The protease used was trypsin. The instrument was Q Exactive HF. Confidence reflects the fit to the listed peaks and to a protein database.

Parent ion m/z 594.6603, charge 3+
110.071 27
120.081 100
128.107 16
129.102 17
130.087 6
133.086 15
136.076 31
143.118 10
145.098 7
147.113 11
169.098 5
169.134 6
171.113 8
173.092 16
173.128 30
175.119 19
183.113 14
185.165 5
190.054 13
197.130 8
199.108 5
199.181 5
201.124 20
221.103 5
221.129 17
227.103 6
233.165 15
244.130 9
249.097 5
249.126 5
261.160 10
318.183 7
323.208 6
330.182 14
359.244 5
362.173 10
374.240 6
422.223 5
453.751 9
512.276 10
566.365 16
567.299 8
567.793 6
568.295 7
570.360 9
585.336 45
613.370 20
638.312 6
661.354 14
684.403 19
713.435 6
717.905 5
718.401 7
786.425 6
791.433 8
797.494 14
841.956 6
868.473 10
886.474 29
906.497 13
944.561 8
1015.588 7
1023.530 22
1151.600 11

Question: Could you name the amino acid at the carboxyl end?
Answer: Arginine, written R.

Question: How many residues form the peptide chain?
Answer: It contains 15 residues.

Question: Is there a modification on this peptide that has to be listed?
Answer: Reportable modification: yes; oxidation on W9.

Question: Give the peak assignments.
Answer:
ion	m/z
y1	175.119
y3	359.244
y5	585.336
y6	684.403
y7	886.474
y8	1023.530
y8++	512.276
y9	1151.600
y11++	661.354
y12++	717.905
y13++	791.433
y14++	841.956
b2	201.124
y7-H2O	868.473
y9-H2O++	567.299
y9-NH3++	567.793
b2-H2O	183.113
b3-H2O	330.182
b6-H2O	613.370
a2	173.128
internal LG-CO	143.118
internal VP-CO	169.134
internal LG	171.113
internal VP	197.130
internal PE-CO	199.108
internal TF-CO	221.129
internal PE	227.103
internal FL-CO	233.165
internal TF	249.126
internal FL	261.160
internal FLG	318.183
imm H	110.071
imm F	120.081
y9-NH3++ isotope	568.295
y12++ isotope	718.401

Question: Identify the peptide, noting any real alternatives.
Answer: VTFLGLQHW(+15.99)VPELAR (90%)

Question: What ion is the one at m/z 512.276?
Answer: It is y8++ at m/z 512.276: the last 8 residues (HWVPELAR), charge 2+.

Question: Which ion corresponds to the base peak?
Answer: The peak at m/z 120.081 is the ion imm F, which here means the immonium ion of phenylalanine.

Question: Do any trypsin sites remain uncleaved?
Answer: Count: 0.